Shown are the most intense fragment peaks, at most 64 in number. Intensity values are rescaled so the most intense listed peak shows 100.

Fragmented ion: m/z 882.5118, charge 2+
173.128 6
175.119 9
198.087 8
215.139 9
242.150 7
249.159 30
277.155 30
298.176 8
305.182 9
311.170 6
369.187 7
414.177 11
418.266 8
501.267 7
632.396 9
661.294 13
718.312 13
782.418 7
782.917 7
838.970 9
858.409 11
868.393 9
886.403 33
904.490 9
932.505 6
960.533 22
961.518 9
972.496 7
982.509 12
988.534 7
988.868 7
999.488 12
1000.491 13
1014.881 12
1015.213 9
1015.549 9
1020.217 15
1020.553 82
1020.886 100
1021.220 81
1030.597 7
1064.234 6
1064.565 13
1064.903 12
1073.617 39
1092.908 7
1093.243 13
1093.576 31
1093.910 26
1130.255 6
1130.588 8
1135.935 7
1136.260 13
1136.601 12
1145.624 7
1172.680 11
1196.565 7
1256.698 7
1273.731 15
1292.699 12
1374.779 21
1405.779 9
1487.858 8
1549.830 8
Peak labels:
1073.62 → y10
277.16 → b2
249.16 → a2
960.53 → y9
1374.78 → y13
1273.73 → y12
1172.68 → y11
632.40 → y6
1015.55 → b9-H2O
305.18 → y3
418.27 → y4
1487.86 → y14
1256.70 → y12-NH3
Potential peptides:
  YLLTTVINDVTLLTGK	0.99
Modifications: none | Elemental formula: C81H138N18O25 | Calculated mass: 1763.0081 Da | Intensity explained: 22% | Cleavages seen: 9 of 15 | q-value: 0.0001 | Protein match: Nuclear pore complex protein Nup205 (Nup205, Q8IQV9) | Position in protein: 1889-1904 | Observed mass: 1763.009 Da
Probably co-isolated: EYRPDGPALQSMPSEQIRSQLVNMSTVLTRAVSIVYPNR/5 at m/z 881.46, with y1 175.12, b5 661.29, b6 718.31, b8 886.40, b9 999.49

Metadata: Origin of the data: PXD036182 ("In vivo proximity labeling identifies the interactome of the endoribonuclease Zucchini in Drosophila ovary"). The specimen is from Drosophila melanogaster. Recorded for this sample: material: ovary; genotype: transgenic Zucchini-TurboID; treatment: bait: Zucchini-TurboID; extract: streptavidin-enriched biotinylated peptides. Protein cleavage by trypsin. Instrument used: Orbitrap Eclipse. Fragmentation used: HCD.